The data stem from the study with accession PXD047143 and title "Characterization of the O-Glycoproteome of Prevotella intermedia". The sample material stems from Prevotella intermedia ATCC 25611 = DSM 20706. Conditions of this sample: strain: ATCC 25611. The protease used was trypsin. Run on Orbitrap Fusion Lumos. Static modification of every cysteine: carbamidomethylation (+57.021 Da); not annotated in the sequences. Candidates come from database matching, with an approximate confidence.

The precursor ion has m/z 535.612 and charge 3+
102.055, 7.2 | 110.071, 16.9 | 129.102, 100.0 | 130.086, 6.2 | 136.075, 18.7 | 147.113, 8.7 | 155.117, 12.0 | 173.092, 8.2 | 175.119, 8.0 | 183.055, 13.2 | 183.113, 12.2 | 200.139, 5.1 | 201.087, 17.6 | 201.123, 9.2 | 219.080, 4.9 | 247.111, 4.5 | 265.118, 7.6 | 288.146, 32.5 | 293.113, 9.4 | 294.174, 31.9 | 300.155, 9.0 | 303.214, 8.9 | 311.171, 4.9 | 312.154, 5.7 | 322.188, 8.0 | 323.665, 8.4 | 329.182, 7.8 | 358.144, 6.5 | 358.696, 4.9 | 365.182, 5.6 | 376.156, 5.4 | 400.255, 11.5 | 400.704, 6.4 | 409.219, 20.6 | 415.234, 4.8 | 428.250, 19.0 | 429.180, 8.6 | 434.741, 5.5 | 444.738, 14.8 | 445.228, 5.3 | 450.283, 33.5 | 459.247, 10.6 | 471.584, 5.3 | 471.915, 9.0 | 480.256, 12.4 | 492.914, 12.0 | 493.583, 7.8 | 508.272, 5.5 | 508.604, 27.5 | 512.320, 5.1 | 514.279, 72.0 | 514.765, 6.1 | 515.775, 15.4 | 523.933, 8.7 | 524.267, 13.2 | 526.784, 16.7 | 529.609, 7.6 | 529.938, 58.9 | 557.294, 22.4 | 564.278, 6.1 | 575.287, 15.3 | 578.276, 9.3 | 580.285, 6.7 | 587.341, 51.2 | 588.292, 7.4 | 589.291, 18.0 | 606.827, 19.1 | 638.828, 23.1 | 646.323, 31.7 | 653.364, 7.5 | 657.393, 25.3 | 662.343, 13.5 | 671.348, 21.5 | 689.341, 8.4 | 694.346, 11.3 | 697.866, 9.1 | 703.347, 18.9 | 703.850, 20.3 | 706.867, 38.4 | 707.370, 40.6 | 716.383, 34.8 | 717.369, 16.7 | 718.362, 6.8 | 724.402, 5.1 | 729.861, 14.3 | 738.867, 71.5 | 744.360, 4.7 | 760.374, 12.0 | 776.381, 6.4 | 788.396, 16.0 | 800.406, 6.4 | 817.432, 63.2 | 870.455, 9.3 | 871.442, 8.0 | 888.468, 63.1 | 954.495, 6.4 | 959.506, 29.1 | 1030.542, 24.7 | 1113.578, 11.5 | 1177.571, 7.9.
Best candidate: KAEVM[Oxidation]AAATEHFRK (99%)
Modified residues: oxidation on M5
Formula: C69H113N21O21S
Bond coverage: 13 of 13
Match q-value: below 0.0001
Order not shown by the fragments: none
Interpreted peaks:
- 147.11: y1
- 303.21: y2
- 450.28: y3
- 587.34: y4
- 294.17: y4 2+
- 716.38: y5
- 358.70: y5 2+
- 817.43: y6
- 409.22: y6 2+
- 888.47: y7
- 444.74: y7 2+
- 959.51: y8
- 480.26: y8 2+
- 1030.54: y9
- 515.78: y9 2+
- 1177.57: y10
- 589.29: y10 2+
- 638.83: y11 2+
- 703.35: y12 2+
- 738.87: y13 2+
- 492.91: y13 3+
- 200.14: b2
- 329.18: b3
- 428.25: b4
- 575.29: b5
- 288.15: b5 2+
- 646.32: b6
- 323.67: b6 2+
- 788.40: b8
- 445.23: b9 2+
- 578.28: b11 2+
- 729.86: b13 2+
- 129.10: y1-H2O
- 130.09: y1-NH3
- 800.41: y6-NH3
- 400.70: y6-NH3 2+
- 870.46: y7-H2O
- 1113.58: y10-CH4SO
- 557.29: y10-CH4SO 2+
- 580.29: y10-H2O 2+
- 606.83: y11-CH4SO 2+
- 671.35: y12-CH4SO 2+
- 694.35: y12-H2O 2+
- 706.87: y13-CH4SO 2+
- 183.11: b2-NH3
- 311.17: b3-H2O
- 312.15: b3-NH3
- 653.36: b7-CH4SO
- 724.40: b8-CH4SO
- 954.50: b10-CH4SO
- 400.26: a4
- 514.28: prec-CH4SO 3+
- 529.61: prec-H2O 3+
- 529.94: prec-NH3 3+
- 173.09: int(AT)
- 201.09: int(AE)
- 219.08: int(M[Oxidation]A)
- 247.11: int(VM[Oxidation])
- 300.16: int(AEV)
- 358.14: int(EVM[Oxidation]-H2O)
- 376.16: int(EVM[Oxidation])
- 102.06: immonium E
- 110.07: immonium H
- 703.85: y12 2+ 13C
- 707.37: y13-CH4SO 2+ 13C